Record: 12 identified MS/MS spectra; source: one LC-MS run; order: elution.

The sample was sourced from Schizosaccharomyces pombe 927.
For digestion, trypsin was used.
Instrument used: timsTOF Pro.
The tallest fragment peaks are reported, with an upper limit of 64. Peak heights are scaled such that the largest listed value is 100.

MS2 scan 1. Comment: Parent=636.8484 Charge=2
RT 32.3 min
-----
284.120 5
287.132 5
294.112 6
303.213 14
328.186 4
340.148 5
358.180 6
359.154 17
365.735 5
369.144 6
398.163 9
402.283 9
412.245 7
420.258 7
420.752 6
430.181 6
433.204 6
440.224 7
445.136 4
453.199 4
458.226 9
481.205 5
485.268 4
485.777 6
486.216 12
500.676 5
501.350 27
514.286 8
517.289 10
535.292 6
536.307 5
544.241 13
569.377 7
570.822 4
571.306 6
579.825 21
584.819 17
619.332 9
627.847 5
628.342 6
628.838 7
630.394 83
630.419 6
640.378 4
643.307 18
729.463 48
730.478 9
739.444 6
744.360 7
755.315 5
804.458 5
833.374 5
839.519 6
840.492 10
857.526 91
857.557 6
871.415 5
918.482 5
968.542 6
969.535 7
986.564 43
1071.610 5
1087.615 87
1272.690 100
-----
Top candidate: NATEQVEVVKR
Estimated probability: 99%
Also possible: none
Precursor mass error: -0.9 ppm | Bond coverage: 9 of 10 | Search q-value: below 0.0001 | Residues whose order the peaks leave open: K10-R11
Explained peaks:
-----
284.120 5 ?
287.132 5 b(3)
294.112 6 ?
303.213 14 y(2)
328.186 4 int VEV
340.148 5 ?
358.180 6 ?
359.154 17 int TEQ
365.735 5 ?
369.144 6 ?
398.163 9 b(4)-H2O
402.283 9 y(3)
412.245 7 ?
420.258 7 y(7)-H2O 2+
420.752 6 y(7)-NH3 2+
430.181 6 ?
433.204 6 ?
440.224 7 ?
445.136 4 ?
453.199 4 ?
458.226 9 int TEQV
481.205 5 ?
485.268 4 y(8)-NH3 2+
485.777 6 ?
486.216 12 ?
500.676 5 ?
501.350 27 y(4)
514.286 8 ?
517.289 10 ?
535.292 6 ?
536.307 5 ?
544.241 13 b(5)
569.377 7 ?
570.822 4 y(10)-H2O 2+
571.306 6 y(10)-NH3 2+
579.825 21 y(10) 2+
584.819 17 ?
619.332 9 ?
627.847 5 prec-H2O 2+
628.342 6 prec-NH3 2+
628.838 7 prec-NH3 2+ 13C
630.394 83 y(5)
630.419 6 ?
640.378 4 ?
643.307 18 b(6)
729.463 48 y(6)
730.478 9 ?
739.444 6 ?
744.360 7 ?
755.315 5 b(7)-NH3
804.458 5 ?
833.374 5 ?
839.519 6 y(7)-H2O
840.492 10 y(7)-NH3
857.526 91 y(7)
857.557 6 ?
871.415 5 b(8)
918.482 5 ?
968.542 6 y(8)-H2O
969.535 7 y(8)-NH3
986.564 43 y(8)
1071.610 5 ?
1087.615 87 y(9)
1272.690 100 prec
-----

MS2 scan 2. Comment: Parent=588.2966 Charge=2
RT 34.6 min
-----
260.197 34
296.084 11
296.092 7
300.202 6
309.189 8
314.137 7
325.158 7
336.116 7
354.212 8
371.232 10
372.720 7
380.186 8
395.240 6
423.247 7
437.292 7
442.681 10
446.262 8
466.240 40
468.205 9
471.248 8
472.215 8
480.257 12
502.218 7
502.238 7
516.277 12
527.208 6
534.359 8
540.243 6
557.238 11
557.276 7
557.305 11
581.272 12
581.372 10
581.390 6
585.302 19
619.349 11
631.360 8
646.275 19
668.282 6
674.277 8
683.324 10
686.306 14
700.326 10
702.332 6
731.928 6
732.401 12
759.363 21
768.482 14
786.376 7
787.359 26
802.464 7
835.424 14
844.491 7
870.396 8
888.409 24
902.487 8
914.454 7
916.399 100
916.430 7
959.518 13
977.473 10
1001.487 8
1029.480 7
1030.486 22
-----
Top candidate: SEDGREIEIK
Estimated probability: 99%
Also possible: none
Precursor mass error: -3.7 ppm | Bond coverage: 7 of 9 | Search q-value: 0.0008 | Residues whose order the peaks leave open: S1-E2, G4-R5
Explained peaks:
-----
260.197 34 y(2)
296.084 11 ?
296.092 7 ?
300.202 6 ?
309.189 8 ?
314.137 7 ?
325.158 7 ?
336.116 7 ?
354.212 8 ?
371.232 10 y(3)-H2O
372.720 7 ?
380.186 8 ?
395.240 6 ?
423.247 7 ?
437.292 7 ?
442.681 10 ?
446.262 8 ?
466.240 40 ?
468.205 9 ?
471.248 8 y(8)-H2O 2+
472.215 8 ?
480.257 12 y(8) 2+
502.218 7 ?
502.238 7 ?
516.277 12 ?
527.208 6 ?
534.359 8 ?
540.243 6 ?
557.238 11 ?
557.276 7 ?
557.305 11 ?
581.272 12 ?
581.372 10 ?
581.390 6 ?
585.302 19 ?
619.349 11 ?
631.360 8 y(5)
646.275 19 a(6)
668.282 6 ?
674.277 8 b(6)
683.324 10 ?
686.306 14 ?
700.326 10 ?
702.332 6 ?
731.928 6 ?
732.401 12 ?
759.363 21 a(7)
768.482 14 ?
786.376 7 ?
787.359 26 b(7)
802.464 7 ?
835.424 14 ?
844.491 7 y(7)
870.396 8 ?
888.409 24 a(8)
902.487 8 ?
914.454 7 ?
916.399 100 b(8)
916.430 7 ?
959.518 13 y(8)
977.473 10 ?
1001.487 8 a(9)
1029.480 7 b(9)
1030.486 22 ?
-----

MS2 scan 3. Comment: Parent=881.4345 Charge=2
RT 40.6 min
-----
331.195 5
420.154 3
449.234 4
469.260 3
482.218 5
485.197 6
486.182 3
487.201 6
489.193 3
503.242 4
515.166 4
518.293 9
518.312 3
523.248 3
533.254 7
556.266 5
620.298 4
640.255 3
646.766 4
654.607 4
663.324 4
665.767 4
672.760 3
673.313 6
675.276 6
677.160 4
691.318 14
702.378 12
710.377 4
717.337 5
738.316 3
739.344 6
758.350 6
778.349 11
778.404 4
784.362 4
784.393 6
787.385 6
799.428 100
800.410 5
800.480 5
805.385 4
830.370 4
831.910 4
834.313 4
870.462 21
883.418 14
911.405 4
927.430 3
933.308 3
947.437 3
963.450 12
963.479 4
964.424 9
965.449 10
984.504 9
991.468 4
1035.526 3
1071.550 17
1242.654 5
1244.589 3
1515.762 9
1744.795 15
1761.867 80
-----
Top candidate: TSGSSTGLSNAPPSANVSK
Estimated probability: 90%
Also possible: none
Precursor mass error: +0.2 ppm | Bond coverage: 7 of 18 | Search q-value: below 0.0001 | Residues whose order the peaks leave open: T1-S2, G3-L8, P13-S14, A15-K19
Explained peaks:
-----
331.195 5 ?
420.154 3 ?
449.234 4 ?
469.260 3 ?
482.218 5 ?
485.197 6 ?
486.182 3 ?
487.201 6 ?
489.193 3 ?
503.242 4 ?
515.166 4 ?
518.293 9 y(5)
518.312 3 ?
523.248 3 ?
533.254 7 ?
556.266 5 ?
620.298 4 ?
640.255 3 ?
646.766 4 ?
654.607 4 ?
663.324 4 a(8)
665.767 4 ?
672.760 3 ?
673.313 6 b(8)-H2O
675.276 6 ?
677.160 4 ?
691.318 14 b(8)
702.378 12 y(7)
710.377 4 ?
717.337 5 ?
738.316 3 ?
739.344 6 ?
758.350 6 ?
778.349 11 b(9)
778.404 4 y(17)-H2O 2+
784.362 4 ?
784.393 6 ?
787.385 6 y(17) 2+
799.428 100 y(8)
800.410 5 ?
800.480 5 ?
805.385 4 ?
830.370 4 ?
831.910 4 ?
834.313 4 ?
870.462 21 y(9)
883.418 14 ?
911.405 4 ?
927.430 3 ?
933.308 3 ?
947.437 3 ?
963.450 12 b(11)
963.479 4 ?
964.424 9 ?
965.449 10 ?
984.504 9 y(10)
991.468 4 ?
1035.526 3 ?
1071.550 17 y(11)
1242.654 5 ?
1244.589 3 b(14)
1515.762 9 ?
1744.795 15 ?
1761.867 80 prec
-----

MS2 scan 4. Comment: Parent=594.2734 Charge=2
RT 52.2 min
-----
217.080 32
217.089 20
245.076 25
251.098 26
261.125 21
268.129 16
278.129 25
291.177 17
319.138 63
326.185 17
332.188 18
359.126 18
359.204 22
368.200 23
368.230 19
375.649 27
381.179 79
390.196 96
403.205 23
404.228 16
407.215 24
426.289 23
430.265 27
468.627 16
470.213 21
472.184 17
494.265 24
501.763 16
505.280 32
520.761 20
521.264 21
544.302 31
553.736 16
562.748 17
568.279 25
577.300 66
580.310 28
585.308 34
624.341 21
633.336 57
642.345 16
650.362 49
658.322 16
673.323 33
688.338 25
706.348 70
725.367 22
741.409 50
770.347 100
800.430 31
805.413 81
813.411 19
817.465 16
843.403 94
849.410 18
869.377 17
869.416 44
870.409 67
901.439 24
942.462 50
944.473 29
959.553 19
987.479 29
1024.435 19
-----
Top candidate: NGFVEM(ox)ISM(ox)K
Estimated probability: 90%
Also possible: none
Precursor mass error: -3.4 ppm | Bond coverage: 4 of 9 | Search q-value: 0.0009 | Residues whose order the peaks leave open: N1-F3, E5-M6, S8-K10
Explained peaks:
-----
217.080 32 ?
217.089 20 ?
245.076 25 ?
251.098 26 ?
261.125 21 ?
268.129 16 ?
278.129 25 ?
291.177 17 ?
319.138 63 b(3)
326.185 17 ?
332.188 18 ?
359.126 18 ?
359.204 22 ?
368.200 23 ?
368.230 19 ?
375.649 27 ?
381.179 79 y(3)
390.196 96 ?
403.205 23 ?
404.228 16 ?
407.215 24 ?
426.289 23 ?
430.265 27 y(4)-CH4SO
468.627 16 ?
470.213 21 ?
472.184 17 ?
494.265 24 y(4)
501.763 16 ?
505.280 32 ?
520.761 20 ?
521.264 21 ?
544.302 31 ?
553.736 16 ?
562.748 17 ?
568.279 25 ?
577.300 66 y(5)-CH4SO
580.310 28 ?
585.308 34 ?
624.341 21 ?
633.336 57 ?
642.345 16 ?
650.362 49 ?
658.322 16 ?
673.323 33 ?
688.338 25 ?
706.348 70 y(6)-CH4SO
725.367 22 ?
741.409 50 ?
770.347 100 y(6)
800.430 31 ?
805.413 81 y(7)-CH4SO
813.411 19 ?
817.465 16 ?
843.403 94 ?
849.410 18 ?
869.377 17 ?
869.416 44 y(7)
870.409 67 ?
901.439 24 ?
942.462 50 ?
944.473 29 ?
959.553 19 ?
987.479 29 ?
1024.435 19 ?
-----

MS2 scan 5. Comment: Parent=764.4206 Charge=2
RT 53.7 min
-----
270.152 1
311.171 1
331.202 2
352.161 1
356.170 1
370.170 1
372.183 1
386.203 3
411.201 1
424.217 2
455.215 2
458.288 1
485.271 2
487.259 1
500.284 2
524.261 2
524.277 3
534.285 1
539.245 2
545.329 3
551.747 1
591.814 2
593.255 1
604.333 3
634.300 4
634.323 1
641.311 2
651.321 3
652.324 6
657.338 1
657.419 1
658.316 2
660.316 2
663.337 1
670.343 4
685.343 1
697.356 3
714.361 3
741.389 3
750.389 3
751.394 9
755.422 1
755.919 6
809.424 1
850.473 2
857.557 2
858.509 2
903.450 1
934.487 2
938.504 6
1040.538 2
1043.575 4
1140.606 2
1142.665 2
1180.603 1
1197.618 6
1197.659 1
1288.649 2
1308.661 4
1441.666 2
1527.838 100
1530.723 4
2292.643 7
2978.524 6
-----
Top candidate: KGEAVGQALELTSPK
Estimated probability: 90%
Also possible: none
Precursor mass error: -2.5 ppm | Bond coverage: 6 of 14 | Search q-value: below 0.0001 | Residues whose order the peaks leave open: K1-A4, G6-Q7, L9-E10, L11-T12, S13-K15
Explained peaks:
-----
270.152 1 ?
311.171 1 ?
331.202 2 y(3)
352.161 1 ?
356.170 1 ?
370.170 1 ?
372.183 1 ?
386.203 3 b(4)
411.201 1 ?
424.217 2 ?
455.215 2 ?
458.288 1 ?
485.271 2 b(5)
487.259 1 ?
500.284 2 ?
524.261 2 ?
524.277 3 b(6)-H2O
534.285 1 ?
539.245 2 ?
545.329 3 y(5)
551.747 1 ?
591.814 2 ?
593.255 1 ?
604.333 3 ?
634.300 4 ?
634.323 1 b(13)-NH3 2+
641.311 2 ?
651.321 3 ?
652.324 6 ?
657.338 1 y(6)-NH3
657.419 1 ?
658.316 2 ?
660.316 2 ?
663.337 1 ?
670.343 4 b(7)
685.343 1 ?
697.356 3 ?
714.361 3 ?
741.389 3 b(8)
750.389 3 ?
751.394 9 ?
755.422 1 prec-H2O 2+
755.919 6 prec-NH3 2+
809.424 1 ?
850.473 2 ?
857.557 2 ?
858.509 2 ?
903.450 1 ?
934.487 2 ?
938.504 6 ?
1040.538 2 ?
1043.575 4 y(10)
1140.606 2 ?
1142.665 2 ?
1180.603 1 ?
1197.618 6 ?
1197.659 1 b(12)
1288.649 2 ?
1308.661 4 ?
1441.666 2 ?
1527.838 100 prec
1530.723 4 ?
2292.643 7 ?
2978.524 6 ?
-----

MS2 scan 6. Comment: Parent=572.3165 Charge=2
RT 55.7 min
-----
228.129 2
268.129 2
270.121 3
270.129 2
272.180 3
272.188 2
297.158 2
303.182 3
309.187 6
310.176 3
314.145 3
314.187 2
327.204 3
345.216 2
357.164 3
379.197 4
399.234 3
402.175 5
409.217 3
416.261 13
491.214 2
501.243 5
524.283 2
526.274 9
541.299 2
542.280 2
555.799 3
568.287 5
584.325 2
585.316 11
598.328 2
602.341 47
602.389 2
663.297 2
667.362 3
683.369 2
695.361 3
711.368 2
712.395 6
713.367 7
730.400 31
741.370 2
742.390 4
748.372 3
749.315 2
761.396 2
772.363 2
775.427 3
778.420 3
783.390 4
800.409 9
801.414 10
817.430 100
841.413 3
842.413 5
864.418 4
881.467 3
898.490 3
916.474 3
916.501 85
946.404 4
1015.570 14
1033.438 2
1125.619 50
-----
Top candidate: QVVSQWIQR
Estimated probability: 99%
Also possible: none
Precursor mass error: -1.0 ppm | Bond coverage: 6 of 8 | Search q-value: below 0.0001 | Residues whose order the peaks leave open: I7-R9
Explained peaks:
-----
228.129 2 ?
268.129 2 ?
270.121 3 ?
270.129 2 ?
272.180 3 ?
272.188 2 ?
297.158 2 ?
303.182 3 ?
309.187 6 ?
310.176 3 b(3)-NH3
314.145 3 ?
314.187 2 ?
327.204 3 b(3)
345.216 2 ?
357.164 3 ?
379.197 4 ?
399.234 3 y(3)-NH3
402.175 5 int SQW
409.217 3 y(6) 2+
416.261 13 y(3)
491.214 2 ?
501.243 5 int VSQW
524.283 2 b(5)-H2O
526.274 9 ?
541.299 2 ?
542.280 2 ?
555.799 3 ?
568.287 5 ?
584.325 2 ?
585.316 11 y(4)-NH3
598.328 2 ?
602.341 47 y(4)
602.389 2 ?
663.297 2 ?
667.362 3 ?
683.369 2 ?
695.361 3 ?
711.368 2 ?
712.395 6 ?
713.367 7 y(5)-NH3
730.400 31 y(5)
741.370 2 ?
742.390 4 ?
748.372 3 ?
749.315 2 ?
761.396 2 ?
772.363 2 ?
775.427 3 ?
778.420 3 ?
783.390 4 ?
800.409 9 y(6)-NH3
801.414 10 ?
817.430 100 y(6)
841.413 3 ?
842.413 5 ?
864.418 4 ?
881.467 3 ?
898.490 3 y(7)-H2O
916.474 3 ?
916.501 85 y(7)
946.404 4 ?
1015.570 14 y(8)
1033.438 2 ?
1125.619 50 ?
-----

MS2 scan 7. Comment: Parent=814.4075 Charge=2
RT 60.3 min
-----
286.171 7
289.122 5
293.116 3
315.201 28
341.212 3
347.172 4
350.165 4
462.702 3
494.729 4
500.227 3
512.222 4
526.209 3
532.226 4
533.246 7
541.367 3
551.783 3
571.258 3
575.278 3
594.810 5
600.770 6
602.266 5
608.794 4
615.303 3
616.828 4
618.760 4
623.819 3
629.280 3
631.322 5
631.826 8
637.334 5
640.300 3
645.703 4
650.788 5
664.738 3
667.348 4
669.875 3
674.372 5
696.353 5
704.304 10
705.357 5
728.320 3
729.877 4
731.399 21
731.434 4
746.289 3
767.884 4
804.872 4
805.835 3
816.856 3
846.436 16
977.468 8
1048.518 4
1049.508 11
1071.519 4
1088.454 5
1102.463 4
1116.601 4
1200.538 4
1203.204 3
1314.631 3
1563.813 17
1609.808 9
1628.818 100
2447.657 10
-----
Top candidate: LRDM(ox)GDYGYLLPAK
Estimated probability: 90%
Also possible: none
Precursor mass error: -4.4 ppm | Bond coverage: 5 of 13 | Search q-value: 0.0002 | Residues whose order the peaks leave open: L1-D6, Y7-G8, P12-K14
Explained peaks:
-----
286.171 7 ?
289.122 5 ?
293.116 3 ?
315.201 28 y(3)
341.212 3 ?
347.172 4 ?
350.165 4 ?
462.702 3 b(8) 2+
494.729 4 ?
500.227 3 ?
512.222 4 ?
526.209 3 ?
532.226 4 ?
533.246 7 ?
541.367 3 y(5)
551.783 3 ?
571.258 3 b(5)-H2O
575.278 3 ?
594.810 5 ?
600.770 6 b(10) 2+
602.266 5 ?
608.794 4 ?
615.303 3 ?
616.828 4 ?
618.760 4 ?
623.819 3 ?
629.280 3 ?
631.322 5 ?
631.826 8 ?
637.334 5 ?
640.300 3 b(6)-CH4SO
645.703 4 ?
650.788 5 ?
664.738 3 ?
667.348 4 ?
669.875 3 ?
674.372 5 ?
696.353 5 ?
704.304 10 b(6)
705.357 5 ?
728.320 3 ?
729.877 4 ?
731.399 21 ?
731.434 4 ?
746.289 3 ?
767.884 4 ?
804.872 4 ?
805.835 3 ?
816.856 3 ?
846.436 16 ?
977.468 8 ?
1048.518 4 ?
1049.508 11 ?
1071.519 4 ?
1088.454 5 ?
1102.463 4 ?
1116.601 4 ?
1200.538 4 b(10)
1203.204 3 ?
1314.631 3 ?
1563.813 17 ?
1609.808 9 ?
1628.818 100 ?
2447.657 10 ?
-----

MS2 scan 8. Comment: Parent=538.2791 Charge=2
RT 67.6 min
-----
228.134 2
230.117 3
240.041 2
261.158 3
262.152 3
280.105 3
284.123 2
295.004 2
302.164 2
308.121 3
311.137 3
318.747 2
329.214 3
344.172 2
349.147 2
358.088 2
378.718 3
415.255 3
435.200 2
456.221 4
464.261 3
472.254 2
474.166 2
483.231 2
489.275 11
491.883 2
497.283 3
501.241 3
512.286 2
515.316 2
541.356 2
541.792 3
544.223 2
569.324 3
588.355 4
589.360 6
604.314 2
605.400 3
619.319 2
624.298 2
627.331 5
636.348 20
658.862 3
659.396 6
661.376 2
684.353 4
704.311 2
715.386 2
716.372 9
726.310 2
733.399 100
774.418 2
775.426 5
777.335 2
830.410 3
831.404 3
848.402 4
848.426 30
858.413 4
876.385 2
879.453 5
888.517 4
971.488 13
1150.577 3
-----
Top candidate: NIDPFGGLSR
Estimated probability: 99%
Also possible: none
Precursor mass error: -2.0 ppm | Bond coverage: 5 of 9 | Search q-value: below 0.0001 | Residues whose order the peaks leave open: N1-I2, G6-L8, S9-R10
Explained peaks:
-----
228.134 2 b(2)
230.117 3 ?
240.041 2 ?
261.158 3 ?
262.152 3 y(2)
280.105 3 ?
284.123 2 ?
295.004 2 ?
302.164 2 ?
308.121 3 ?
311.137 3 ?
318.747 2 ?
329.214 3 ?
344.172 2 ?
349.147 2 ?
358.088 2 ?
378.718 3 ?
415.255 3 ?
435.200 2 ?
456.221 4 ?
464.261 3 ?
472.254 2 y(5)-NH3
474.166 2 ?
483.231 2 ?
489.275 11 y(5)
491.883 2 ?
497.283 3 ?
501.241 3 ?
512.286 2 ?
515.316 2 ?
541.356 2 ?
541.792 3 ?
544.223 2 ?
569.324 3 ?
588.355 4 ?
589.360 6 ?
604.314 2 ?
605.400 3 ?
619.319 2 y(6)-NH3
624.298 2 ?
627.331 5 ?
636.348 20 y(6)
658.862 3 ?
659.396 6 ?
661.376 2 ?
684.353 4 ?
704.311 2 ?
715.386 2 y(7)-H2O
716.372 9 y(7)-NH3
726.310 2 ?
733.399 100 y(7)
774.418 2 ?
775.426 5 ?
777.335 2 ?
830.410 3 y(8)-H2O
831.404 3 y(8)-NH3
848.402 4 ?
848.426 30 y(8)
858.413 4 ?
876.385 2 ?
879.453 5 ?
888.517 4 ?
971.488 13 ?
1150.577 3 ?
-----

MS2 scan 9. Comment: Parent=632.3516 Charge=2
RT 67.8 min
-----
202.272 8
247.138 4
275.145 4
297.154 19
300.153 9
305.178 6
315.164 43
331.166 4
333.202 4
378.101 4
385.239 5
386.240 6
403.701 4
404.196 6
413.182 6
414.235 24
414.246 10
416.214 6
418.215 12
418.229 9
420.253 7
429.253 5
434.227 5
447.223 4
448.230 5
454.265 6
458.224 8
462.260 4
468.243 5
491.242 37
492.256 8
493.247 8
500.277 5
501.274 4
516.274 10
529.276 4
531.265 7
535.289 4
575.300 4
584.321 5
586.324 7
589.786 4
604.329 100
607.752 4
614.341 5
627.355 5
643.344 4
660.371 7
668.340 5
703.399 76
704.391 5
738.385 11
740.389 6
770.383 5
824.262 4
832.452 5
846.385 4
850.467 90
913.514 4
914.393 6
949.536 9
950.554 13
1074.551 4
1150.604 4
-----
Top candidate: LSNVFVIGETGK
Estimated probability: 99%
Also possible: none
Precursor mass error: +1.3 ppm | Bond coverage: 8 of 11 | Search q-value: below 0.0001 | Residues whose order the peaks leave open: S2-N3, T10-K12
Explained peaks:
-----
202.272 8 ?
247.138 4 ?
275.145 4 ?
297.154 19 b(3)-H2O
300.153 9 int IGE
305.178 6 y(3)
315.164 43 b(3)
331.166 4 ?
333.202 4 ?
378.101 4 ?
385.239 5 ?
386.240 6 a(4)
403.701 4 ?
404.196 6 ?
413.182 6 ?
414.235 24 b(4)
414.246 10 ?
416.214 6 y(4)-H2O
418.215 12 ?
418.229 9 ?
420.253 7 ?
429.253 5 ?
434.227 5 y(4)
447.223 4 ?
448.230 5 ?
454.265 6 ?
458.224 8 ?
462.260 4 ?
468.243 5 ?
491.242 37 y(5)
492.256 8 ?
493.247 8 ?
500.277 5 ?
501.274 4 ?
516.274 10 ?
529.276 4 ?
531.265 7 ?
535.289 4 ?
575.300 4 ?
584.321 5 ?
586.324 7 y(6)-H2O
589.786 4 ?
604.329 100 y(6)
607.752 4 ?
614.341 5 ?
627.355 5 ?
643.344 4 b(6)-NH3
660.371 7 b(6)
668.340 5 ?
703.399 76 y(7)
704.391 5 ?
738.385 11 ?
740.389 6 ?
770.383 5 ?
824.262 4 ?
832.452 5 y(8)-H2O
846.385 4 ?
850.467 90 y(8)
913.514 4 ?
914.393 6 ?
949.536 9 y(9)
950.554 13 ?
1074.551 4 ?
1150.604 4 y(11)
-----

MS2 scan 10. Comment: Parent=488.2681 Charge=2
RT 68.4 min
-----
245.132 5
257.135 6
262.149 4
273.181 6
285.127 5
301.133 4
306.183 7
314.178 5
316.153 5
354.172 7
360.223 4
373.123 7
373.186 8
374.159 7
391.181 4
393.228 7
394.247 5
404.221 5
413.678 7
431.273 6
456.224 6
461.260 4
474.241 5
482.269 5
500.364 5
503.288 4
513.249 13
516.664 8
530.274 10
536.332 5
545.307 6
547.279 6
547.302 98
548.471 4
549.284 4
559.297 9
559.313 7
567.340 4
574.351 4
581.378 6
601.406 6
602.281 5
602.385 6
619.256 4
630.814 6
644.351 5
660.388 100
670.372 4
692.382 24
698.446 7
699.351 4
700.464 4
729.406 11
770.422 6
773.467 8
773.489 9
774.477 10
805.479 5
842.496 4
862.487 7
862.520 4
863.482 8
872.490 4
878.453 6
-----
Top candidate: DSLIMQLR
Estimated probability: 90%
Also possible: none
Precursor mass error: -0.3 ppm | Bond coverage: 3 of 7 | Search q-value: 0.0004 | Residues whose order the peaks leave open: D1-S2, M5-R8
Explained peaks:
-----
245.132 5 ?
257.135 6 ?
262.149 4 ?
273.181 6 ?
285.127 5 ?
301.133 4 ?
306.183 7 ?
314.178 5 ?
316.153 5 b(3)
354.172 7 ?
360.223 4 ?
373.123 7 ?
373.186 8 ?
374.159 7 ?
391.181 4 ?
393.228 7 ?
394.247 5 ?
404.221 5 ?
413.678 7 ?
431.273 6 ?
456.224 6 ?
461.260 4 ?
474.241 5 ?
482.269 5 ?
500.364 5 ?
503.288 4 ?
513.249 13 ?
516.664 8 ?
530.274 10 y(4)-NH3
536.332 5 ?
545.307 6 ?
547.279 6 ?
547.302 98 y(4)
548.471 4 ?
549.284 4 ?
559.297 9 ?
559.313 7 ?
567.340 4 ?
574.351 4 ?
581.378 6 ?
601.406 6 ?
602.281 5 ?
602.385 6 ?
619.256 4 ?
630.814 6 ?
644.351 5 ?
660.388 100 y(5)
670.372 4 ?
692.382 24 ?
698.446 7 ?
699.351 4 ?
700.464 4 ?
729.406 11 ?
770.422 6 ?
773.467 8 y(6)
773.489 9 ?
774.477 10 ?
805.479 5 ?
842.496 4 y(7)-H2O
862.487 7 ?
862.520 4 ?
863.482 8 ?
872.490 4 ?
878.453 6 ?
-----

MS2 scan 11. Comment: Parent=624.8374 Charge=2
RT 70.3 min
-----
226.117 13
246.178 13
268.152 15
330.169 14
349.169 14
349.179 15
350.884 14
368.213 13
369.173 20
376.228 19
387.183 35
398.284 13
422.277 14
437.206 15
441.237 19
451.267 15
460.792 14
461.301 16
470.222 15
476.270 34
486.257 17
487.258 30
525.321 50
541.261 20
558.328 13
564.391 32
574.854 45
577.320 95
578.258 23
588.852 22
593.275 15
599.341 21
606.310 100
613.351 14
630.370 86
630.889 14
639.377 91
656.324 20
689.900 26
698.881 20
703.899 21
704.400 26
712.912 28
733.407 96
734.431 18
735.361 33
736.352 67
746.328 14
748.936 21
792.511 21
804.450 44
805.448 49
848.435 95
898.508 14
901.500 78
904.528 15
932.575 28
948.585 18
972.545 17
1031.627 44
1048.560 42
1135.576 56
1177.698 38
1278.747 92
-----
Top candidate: LSSLLEGLSDSK
Estimated probability: 99%
Also possible: none
Precursor mass error: -0.5 ppm | Bond coverage: 6 of 11 | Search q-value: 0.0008 | Residues whose order the peaks leave open: S3-L4, G7-S9, D10-K12
Explained peaks:
-----
226.117 13 ?
246.178 13 ?
268.152 15 ?
330.169 14 ?
349.169 14 y(3)
349.179 15 ?
350.884 14 ?
368.213 13 ?
369.173 20 ?
376.228 19 ?
387.183 35 ?
398.284 13 ?
422.277 14 ?
437.206 15 ?
441.237 19 ?
451.267 15 ?
460.792 14 ?
461.301 16 ?
470.222 15 ?
476.270 34 ?
486.257 17 ?
487.258 30 ?
525.321 50 ?
541.261 20 ?
558.328 13 ?
564.391 32 ?
574.854 45 ?
577.320 95 ?
578.258 23 ?
588.852 22 ?
593.275 15 ?
599.341 21 ?
606.310 100 y(6)
613.351 14 ?
630.370 86 ?
630.889 14 ?
639.377 91 ?
656.324 20 ?
689.900 26 ?
698.881 20 ?
703.899 21 ?
704.400 26 ?
712.912 28 ?
733.407 96 ?
734.431 18 ?
735.361 33 y(7)
736.352 67 ?
746.328 14 ?
748.936 21 ?
792.511 21 ?
804.450 44 ?
805.448 49 ?
848.435 95 y(8)
898.508 14 ?
901.500 78 ?
904.528 15 ?
932.575 28 ?
948.585 18 ?
972.545 17 ?
1031.627 44 ?
1048.560 42 y(10)
1135.576 56 y(11)
1177.698 38 ?
1278.747 92 ?
-----

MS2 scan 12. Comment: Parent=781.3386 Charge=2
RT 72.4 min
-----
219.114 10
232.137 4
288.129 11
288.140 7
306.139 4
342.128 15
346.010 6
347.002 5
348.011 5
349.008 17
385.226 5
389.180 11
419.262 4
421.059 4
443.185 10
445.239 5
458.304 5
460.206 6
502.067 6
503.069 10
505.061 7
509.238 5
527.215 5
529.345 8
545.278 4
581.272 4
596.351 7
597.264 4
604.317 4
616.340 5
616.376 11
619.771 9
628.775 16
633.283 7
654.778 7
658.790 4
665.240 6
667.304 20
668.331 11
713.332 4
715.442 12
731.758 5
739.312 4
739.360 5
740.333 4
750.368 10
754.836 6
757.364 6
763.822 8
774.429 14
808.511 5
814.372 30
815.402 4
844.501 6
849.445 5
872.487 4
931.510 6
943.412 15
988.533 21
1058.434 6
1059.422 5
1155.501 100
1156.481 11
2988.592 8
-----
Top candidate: AFSTPDEFSFEER
Estimated probability: 99%
Also possible: none
Precursor mass error: -6.8 ppm | Bond coverage: 7 of 12 | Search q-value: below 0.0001 | Residues whose order the peaks leave open: A1-F2, S9-R13
Explained peaks:
-----
219.114 10 b(2)
232.137 4 ?
288.129 11 b(3)-H2O
288.140 7 ?
306.139 4 b(3)
342.128 15 int PDE
346.010 6 ?
347.002 5 ?
348.011 5 ?
349.008 17 ?
385.226 5 ?
389.180 11 b(4)-H2O
419.262 4 ?
421.059 4 ?
443.185 10 ?
445.239 5 ?
458.304 5 ?
460.206 6 ?
502.067 6 ?
503.069 10 ?
505.061 7 ?
509.238 5 ?
527.215 5 ?
529.345 8 ?
545.278 4 ?
581.272 4 ?
596.351 7 ?
597.264 4 ?
604.317 4 ?
616.340 5 ?
616.376 11 ?
619.771 9 y(10)-H2O 2+
628.775 16 y(10) 2+
633.283 7 ?
654.778 7 ?
658.790 4 ?
665.240 6 ?
667.304 20 y(5)
668.331 11 ?
713.332 4 ?
715.442 12 ?
731.758 5 ?
739.312 4 ?
739.360 5 ?
740.333 4 ?
750.368 10 ?
754.836 6 ?
757.364 6 ?
763.822 8 ?
774.429 14 ?
808.511 5 ?
814.372 30 y(6)
815.402 4 ?
844.501 6 ?
849.445 5 ?
872.487 4 ?
931.510 6 ?
943.412 15 y(7)
988.533 21 ?
1058.434 6 y(8)
1059.422 5 ?
1155.501 100 y(9)
1156.481 11 ?
2988.592 8 ?
-----